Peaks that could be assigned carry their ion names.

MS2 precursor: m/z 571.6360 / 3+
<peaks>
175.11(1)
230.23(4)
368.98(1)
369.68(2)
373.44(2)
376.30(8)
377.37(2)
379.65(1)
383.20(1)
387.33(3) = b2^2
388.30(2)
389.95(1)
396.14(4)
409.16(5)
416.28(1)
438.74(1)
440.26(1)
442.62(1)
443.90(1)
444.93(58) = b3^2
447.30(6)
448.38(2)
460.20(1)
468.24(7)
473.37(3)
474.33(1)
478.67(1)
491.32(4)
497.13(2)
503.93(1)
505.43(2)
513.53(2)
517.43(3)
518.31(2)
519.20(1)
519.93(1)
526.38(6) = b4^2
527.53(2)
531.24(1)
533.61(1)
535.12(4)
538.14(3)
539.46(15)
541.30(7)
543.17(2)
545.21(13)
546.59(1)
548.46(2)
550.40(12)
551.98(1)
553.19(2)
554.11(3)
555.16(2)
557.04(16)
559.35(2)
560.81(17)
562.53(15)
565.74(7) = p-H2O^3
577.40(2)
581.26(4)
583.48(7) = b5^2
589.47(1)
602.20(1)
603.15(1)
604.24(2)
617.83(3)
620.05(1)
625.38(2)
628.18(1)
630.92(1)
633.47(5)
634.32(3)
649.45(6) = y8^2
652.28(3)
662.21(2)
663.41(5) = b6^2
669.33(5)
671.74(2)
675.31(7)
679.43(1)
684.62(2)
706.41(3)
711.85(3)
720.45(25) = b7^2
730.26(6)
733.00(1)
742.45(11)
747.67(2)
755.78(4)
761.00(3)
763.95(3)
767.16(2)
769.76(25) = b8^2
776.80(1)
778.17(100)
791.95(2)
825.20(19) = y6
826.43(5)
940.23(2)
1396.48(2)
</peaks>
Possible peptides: {"[+229.1629]-WK[+229.1629]DYNC[+57.0215]NVR": 0.99}
Elemental formula: C70[13C]8H119N19[15N]2O20S; Matched intensity: 29%; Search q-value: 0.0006; Protein's organism: Homo sapiens; Neutral mass: 1711.886 Da; Stretches of unproven order: none

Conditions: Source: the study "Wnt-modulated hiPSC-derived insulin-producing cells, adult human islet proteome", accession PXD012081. Organism of origin: Homo sapiens. Protease: trypsin. Note that the data were acquired on Orbitrap Fusion with CID fragmentation. MS2 resolution: low (0.5 m/z tolerance).